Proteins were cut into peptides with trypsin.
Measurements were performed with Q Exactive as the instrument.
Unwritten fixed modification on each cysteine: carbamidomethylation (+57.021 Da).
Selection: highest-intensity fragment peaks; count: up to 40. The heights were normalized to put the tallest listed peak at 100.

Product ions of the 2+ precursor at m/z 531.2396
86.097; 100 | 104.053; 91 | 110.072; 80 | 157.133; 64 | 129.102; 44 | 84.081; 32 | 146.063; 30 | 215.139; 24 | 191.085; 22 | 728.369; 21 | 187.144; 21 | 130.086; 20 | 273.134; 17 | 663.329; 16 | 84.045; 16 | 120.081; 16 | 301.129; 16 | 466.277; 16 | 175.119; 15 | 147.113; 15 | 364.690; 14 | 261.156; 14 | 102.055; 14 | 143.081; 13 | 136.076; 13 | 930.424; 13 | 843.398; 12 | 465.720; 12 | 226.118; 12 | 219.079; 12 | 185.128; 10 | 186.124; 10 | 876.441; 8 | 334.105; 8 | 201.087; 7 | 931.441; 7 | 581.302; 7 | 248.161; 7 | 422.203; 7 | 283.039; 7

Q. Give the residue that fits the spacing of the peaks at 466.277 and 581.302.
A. The separation is 115.025, consistent with aspartate (D) at residue mass 115.027.

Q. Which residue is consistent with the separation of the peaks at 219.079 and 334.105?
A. That is a gap of 115.026, so it matches aspartate (D) (residue mass 115.027).

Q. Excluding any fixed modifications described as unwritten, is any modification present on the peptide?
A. No, nothing to report.

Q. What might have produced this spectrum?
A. MSDFDRYK
Probability correct: 99%

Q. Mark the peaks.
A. {"147.113": "y1+", "466.277": "y3+", "581.302": "y4+", "728.369": "y5+", "364.690": "y5++", "843.398": "y6+", "422.203": "y6++", "930.424": "y7+", "465.720": "y7++", "219.079": "b2+", "334.105": "b3+", "129.102": "y1-H2O+", "130.086": "y1-NH3+", "191.085": "a2+", "84.081": "immonium K-NH3", "104.053": "immonium M", "120.081": "immonium F", "136.076": "immonium Y"}

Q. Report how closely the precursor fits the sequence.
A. The mass error is -0.1 ppm, as the calculated m/z is 531.2397.